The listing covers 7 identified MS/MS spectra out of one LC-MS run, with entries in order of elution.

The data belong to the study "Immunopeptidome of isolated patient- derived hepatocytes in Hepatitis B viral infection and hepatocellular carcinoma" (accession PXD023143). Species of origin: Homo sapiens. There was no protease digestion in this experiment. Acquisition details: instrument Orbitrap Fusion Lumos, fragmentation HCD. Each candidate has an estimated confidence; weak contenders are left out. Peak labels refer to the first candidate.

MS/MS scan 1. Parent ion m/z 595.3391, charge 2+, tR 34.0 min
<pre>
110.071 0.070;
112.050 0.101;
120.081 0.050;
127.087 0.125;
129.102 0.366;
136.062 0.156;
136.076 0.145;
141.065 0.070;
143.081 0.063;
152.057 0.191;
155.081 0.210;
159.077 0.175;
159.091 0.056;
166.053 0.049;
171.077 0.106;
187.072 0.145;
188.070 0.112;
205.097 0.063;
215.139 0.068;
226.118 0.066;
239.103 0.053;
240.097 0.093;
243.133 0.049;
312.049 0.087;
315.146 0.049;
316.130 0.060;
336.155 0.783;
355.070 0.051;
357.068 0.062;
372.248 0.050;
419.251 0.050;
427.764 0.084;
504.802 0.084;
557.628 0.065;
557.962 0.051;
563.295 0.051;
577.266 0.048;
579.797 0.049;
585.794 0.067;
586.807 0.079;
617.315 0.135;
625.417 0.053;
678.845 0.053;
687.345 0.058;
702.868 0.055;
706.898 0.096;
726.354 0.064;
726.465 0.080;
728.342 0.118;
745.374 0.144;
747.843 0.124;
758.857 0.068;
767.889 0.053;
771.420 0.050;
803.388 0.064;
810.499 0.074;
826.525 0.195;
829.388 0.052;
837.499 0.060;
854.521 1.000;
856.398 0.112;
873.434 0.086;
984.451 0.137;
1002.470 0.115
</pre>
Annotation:
- 239.103: y2
- 336.155: y3
- 625.417: b5
- 726.465: b6
- 854.521: b7
- 427.764: b7(2+)
- 504.802: b9(2+)
- 837.499: b7-NH3
- 419.251: b7-NH3(2+)
- 826.525: a7
- 136.076: Imm-Y
Potential peptides:
  KVRIQTQPGY [good]
Elemental formula: C53H88N16O15
Theoretical neutral mass: 1188.6615 Da
Likely also present: GEEQQRQQW, charge 2, m/z 594.77; its peaks: b2 187.072, y1 205.097, y4 617.315, y5 745.374, b7 856.398, y6 873.434, b8 984.451, y7 1002.470

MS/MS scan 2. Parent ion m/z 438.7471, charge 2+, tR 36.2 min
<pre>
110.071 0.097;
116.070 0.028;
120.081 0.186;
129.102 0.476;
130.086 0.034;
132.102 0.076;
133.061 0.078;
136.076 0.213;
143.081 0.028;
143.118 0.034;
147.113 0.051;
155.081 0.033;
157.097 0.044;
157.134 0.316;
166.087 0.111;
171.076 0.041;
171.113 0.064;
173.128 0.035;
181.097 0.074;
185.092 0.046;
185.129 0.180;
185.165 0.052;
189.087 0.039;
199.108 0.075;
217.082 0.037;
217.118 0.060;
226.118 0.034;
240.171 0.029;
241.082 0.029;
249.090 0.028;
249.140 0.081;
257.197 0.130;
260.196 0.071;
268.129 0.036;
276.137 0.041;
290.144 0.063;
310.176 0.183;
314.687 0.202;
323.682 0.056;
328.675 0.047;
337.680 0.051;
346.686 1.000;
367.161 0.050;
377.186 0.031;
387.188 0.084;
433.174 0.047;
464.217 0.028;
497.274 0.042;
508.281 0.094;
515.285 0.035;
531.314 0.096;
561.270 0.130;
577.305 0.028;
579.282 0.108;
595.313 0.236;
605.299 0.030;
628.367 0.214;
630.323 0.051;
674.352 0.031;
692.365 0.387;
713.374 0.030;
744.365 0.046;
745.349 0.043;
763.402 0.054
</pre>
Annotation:
- 132.102: y1
- 260.196: y2
- 508.281: y4
- 595.313: y5
- 692.365: y6
- 346.686: y6(2+)
- 763.402: y7
- 185.129: b2
- 531.314: y5-CH4SO
- 577.305: y5-H2O
- 628.367: y6-CH4SO
- 674.352: y6-H2O
- 314.687: y6-CH4SO(2+)
- 337.680: y6-H2O(2+)
- 157.134: a2
- 377.186: internal TM[Oxidation]K
- 433.174: internal PSTM[Oxidation]
- 464.217: internal STM[Oxidation]K
- 561.270: internal PSTM[Oxidation]K
Potential peptides:
  LAPSTM[Oxidation]KI [firm]
Elemental formula: C38H69N9O12S
Theoretical neutral mass: 875.4786 Da

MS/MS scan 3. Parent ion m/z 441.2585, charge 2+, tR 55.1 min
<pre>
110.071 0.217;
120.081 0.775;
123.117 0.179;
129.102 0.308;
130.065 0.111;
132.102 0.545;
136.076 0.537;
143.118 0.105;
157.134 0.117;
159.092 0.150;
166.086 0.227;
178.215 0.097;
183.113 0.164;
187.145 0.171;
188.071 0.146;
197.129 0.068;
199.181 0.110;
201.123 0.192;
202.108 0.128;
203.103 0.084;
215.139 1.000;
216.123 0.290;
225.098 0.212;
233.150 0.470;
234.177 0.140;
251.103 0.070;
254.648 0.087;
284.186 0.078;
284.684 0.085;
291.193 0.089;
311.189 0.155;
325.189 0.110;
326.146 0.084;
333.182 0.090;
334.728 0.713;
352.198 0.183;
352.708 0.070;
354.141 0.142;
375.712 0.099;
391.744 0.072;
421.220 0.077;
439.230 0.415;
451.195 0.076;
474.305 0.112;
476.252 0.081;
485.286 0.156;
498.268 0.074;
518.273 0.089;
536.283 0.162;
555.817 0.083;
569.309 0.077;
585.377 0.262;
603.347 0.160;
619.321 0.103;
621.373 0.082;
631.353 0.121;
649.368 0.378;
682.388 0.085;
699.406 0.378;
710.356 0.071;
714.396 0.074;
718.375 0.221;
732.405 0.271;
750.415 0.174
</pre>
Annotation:
- 132.102: y1
- 233.150: y2
- 215.139: b2
- 352.198: b3
- 439.230: b4
- 536.283: b5
- 649.368: b6
- 325.189: b6(2+)
- 750.415: b7
- 375.712: b7(2+)
- 197.129: b2-H2O
- 421.220: b4-H2O
- 518.273: b5-H2O
- 631.353: b6-H2O
- 732.405: b7-H2O
- 187.145: a2
- 621.373: a6
- 326.146: internal THS
- 110.071: Imm-H
Potential peptides:
  ITHSPLTI [good]
Elemental formula: C40H68N10O12
Theoretical neutral mass: 880.5018 Da

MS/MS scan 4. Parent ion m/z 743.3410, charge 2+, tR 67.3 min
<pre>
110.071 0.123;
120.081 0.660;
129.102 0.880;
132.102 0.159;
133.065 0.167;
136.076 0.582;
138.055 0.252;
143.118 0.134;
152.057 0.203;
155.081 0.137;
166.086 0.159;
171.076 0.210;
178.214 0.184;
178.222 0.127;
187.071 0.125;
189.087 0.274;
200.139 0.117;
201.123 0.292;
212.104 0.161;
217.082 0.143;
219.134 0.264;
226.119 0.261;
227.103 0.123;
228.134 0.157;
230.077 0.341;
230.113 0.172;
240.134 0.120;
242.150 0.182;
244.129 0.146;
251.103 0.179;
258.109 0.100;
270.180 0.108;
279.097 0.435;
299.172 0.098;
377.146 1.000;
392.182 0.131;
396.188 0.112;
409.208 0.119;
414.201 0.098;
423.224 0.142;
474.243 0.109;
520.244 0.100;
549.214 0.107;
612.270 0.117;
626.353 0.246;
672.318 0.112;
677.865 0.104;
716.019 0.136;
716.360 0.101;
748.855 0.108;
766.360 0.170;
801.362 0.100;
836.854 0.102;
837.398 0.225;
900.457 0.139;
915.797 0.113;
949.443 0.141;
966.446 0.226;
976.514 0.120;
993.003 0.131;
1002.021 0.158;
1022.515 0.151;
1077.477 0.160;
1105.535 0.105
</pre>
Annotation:
- 166.086: y1
- 423.224: y3
- 766.360: y6
- 837.398: y7
- 966.446: y8
- 279.097: b2
- 392.182: b3
- 520.244: b4
- 1077.477: y9-NH3
- 251.103: a2
- 120.081: Imm-F
- 136.076: Imm-Y
Potential peptides:
  YDLQEADLDKEF [firm]
Elemental formula: C66H96N14O25
Theoretical neutral mass: 1484.6671 Da

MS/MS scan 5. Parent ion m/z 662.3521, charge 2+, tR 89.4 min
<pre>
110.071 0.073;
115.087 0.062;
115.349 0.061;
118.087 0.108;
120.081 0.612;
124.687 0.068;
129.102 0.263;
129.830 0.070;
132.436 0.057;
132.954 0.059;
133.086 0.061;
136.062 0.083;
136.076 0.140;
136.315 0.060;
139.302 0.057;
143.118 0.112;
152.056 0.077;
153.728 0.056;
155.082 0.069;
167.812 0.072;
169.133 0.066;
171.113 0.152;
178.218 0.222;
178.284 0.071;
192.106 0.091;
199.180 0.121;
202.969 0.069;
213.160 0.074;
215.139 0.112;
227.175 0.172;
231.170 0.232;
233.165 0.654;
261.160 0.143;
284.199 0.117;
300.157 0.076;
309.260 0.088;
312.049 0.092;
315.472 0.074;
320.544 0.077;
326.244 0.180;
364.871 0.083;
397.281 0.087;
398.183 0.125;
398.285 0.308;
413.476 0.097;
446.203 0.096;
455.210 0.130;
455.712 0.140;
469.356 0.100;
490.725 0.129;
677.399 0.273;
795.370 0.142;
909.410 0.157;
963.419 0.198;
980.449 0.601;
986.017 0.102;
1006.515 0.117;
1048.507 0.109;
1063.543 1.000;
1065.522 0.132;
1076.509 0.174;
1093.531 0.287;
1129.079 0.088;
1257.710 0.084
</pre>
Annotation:
- 118.087: y1
- 231.170: y2
- 171.113: b2
- 300.157: b3
- 795.370: b7
- 909.410: b8
- 980.449: b9
- 1093.531: b10
- 213.160: y2-H2O
- 326.244: y3-H2O
- 397.281: y4-H2O
- 963.419: b9-NH3
- 1076.509: b10-NH3
- 143.118: a2
- 120.081: Imm-F
- 136.076: Imm-Y
Potential peptides:
  LGEYGFQNALIV [firm]
Elemental formula: C62H94N14O18
Theoretical neutral mass: 1322.6871 Da

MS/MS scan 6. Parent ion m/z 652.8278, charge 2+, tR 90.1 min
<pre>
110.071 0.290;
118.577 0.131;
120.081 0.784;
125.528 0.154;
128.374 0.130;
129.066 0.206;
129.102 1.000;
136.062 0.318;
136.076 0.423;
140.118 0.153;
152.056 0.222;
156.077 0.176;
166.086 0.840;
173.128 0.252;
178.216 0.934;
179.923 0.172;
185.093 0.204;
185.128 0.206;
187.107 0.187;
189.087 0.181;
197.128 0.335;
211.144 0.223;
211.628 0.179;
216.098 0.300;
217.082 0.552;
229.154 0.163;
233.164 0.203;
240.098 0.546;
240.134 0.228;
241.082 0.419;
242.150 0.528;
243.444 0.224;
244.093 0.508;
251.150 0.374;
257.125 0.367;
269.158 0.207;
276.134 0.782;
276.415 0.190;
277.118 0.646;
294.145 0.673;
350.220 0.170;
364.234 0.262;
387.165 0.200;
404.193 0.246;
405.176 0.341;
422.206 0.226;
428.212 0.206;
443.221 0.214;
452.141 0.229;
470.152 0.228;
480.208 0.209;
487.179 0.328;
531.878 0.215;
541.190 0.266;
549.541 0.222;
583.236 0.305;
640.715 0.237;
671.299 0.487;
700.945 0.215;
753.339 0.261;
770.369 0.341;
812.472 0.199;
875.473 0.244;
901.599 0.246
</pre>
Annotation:
- 166.086: y1
- 294.145: y2
- 422.206: y3
- 244.093: b2
- 487.179: b5
- 671.299: b7
- 770.369: b8
- 276.134: y2-H2O
- 277.118: y2-NH3
- 404.193: y3-H2O
- 405.176: y3-NH3
- 470.152: b5-NH3
- 583.236: b6-NH3
- 753.339: b8-NH3
- 216.098: a2
- 242.150: internal GAL
- 120.081: Imm-F
Potential peptides:
  NEDGALAVLQQF [firm]
Elemental formula: C57H89N15O20
Theoretical neutral mass: 1303.6408 Da

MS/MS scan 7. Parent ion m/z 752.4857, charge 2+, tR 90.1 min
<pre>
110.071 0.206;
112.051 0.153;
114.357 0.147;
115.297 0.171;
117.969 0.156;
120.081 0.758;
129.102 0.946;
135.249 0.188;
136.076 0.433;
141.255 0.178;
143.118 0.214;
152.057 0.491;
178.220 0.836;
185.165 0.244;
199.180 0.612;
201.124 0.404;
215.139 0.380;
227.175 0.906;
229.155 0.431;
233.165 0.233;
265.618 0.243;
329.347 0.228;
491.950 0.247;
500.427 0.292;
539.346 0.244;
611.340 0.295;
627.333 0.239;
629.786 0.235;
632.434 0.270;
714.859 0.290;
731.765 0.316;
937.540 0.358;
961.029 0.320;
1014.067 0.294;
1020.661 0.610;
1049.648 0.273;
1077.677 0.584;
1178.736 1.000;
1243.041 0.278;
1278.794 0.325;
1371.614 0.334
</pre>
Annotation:
- 229.155: y2
- 1077.677: y10
- 539.346: y10(2+)
- 1178.736: y11
- 227.175: b2
- 1020.661: b10
- 199.180: a2
Potential peptides:
  LLVTGPLVLNRVPL [good]
Elemental formula: C71H126N18O17
Theoretical neutral mass: 1502.9548 Da